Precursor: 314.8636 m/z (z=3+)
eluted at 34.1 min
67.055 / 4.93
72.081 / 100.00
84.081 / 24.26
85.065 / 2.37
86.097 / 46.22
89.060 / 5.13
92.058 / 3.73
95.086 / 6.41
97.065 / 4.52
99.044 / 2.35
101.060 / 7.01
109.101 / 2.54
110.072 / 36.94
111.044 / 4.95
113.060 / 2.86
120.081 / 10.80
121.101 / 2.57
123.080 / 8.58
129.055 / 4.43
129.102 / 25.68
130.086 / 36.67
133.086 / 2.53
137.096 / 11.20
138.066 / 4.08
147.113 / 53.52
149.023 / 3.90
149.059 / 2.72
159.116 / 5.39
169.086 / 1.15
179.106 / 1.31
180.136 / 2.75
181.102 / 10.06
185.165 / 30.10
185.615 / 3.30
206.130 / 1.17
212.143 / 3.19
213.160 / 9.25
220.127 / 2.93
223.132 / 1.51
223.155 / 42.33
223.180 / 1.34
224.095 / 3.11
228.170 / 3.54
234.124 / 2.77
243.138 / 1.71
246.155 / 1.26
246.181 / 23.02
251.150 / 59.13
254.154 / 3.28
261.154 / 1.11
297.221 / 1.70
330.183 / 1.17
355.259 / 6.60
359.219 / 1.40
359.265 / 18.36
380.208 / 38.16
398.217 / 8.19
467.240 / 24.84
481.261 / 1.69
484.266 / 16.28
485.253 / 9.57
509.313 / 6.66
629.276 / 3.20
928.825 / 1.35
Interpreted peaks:
147.113: y1+ +K
246.181: y2+ +V
359.265: y3+ +L
180.136: y3++
251.150: b2+ +HL
398.217: b3+ +F
485.253: b4+ +S
129.102: y1-H2O+
130.086: y1-NH3+
228.170: y2-H2O+
380.208: b3-H2O+
467.240: b4-H2O+
234.124: b4-H2O++
223.155: a2+
185.165: internal VL-CO
213.160: internal VL
72.081: Imm-V
84.081: Imm-K-NH3
86.097: Imm-L/I
110.072: Imm-H
120.081: Imm-F
Putative IDs:
1) HLFSVLVK, probability 0.99
Monoisotopic mass: 941.5698 Da
Mass error: -0.9 ppm
Matched intensity: 78%
Cleavages seen: 6 of 7
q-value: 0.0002
Source protein: Chitinase-like protein 3 (Chil3, O35744)
Location: 153-160
Species: Mus musculus

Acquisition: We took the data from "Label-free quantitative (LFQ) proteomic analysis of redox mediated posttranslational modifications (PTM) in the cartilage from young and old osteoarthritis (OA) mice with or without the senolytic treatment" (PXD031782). Sample source (organism): Mus musculus. Recorded for this sample: strain: C57BL/6; material: knee joint cartilage; health: osteoarthritis (anterior cruciate ligament transection). Protease used: trypsin. The spectra were recorded on Q Exactive HF.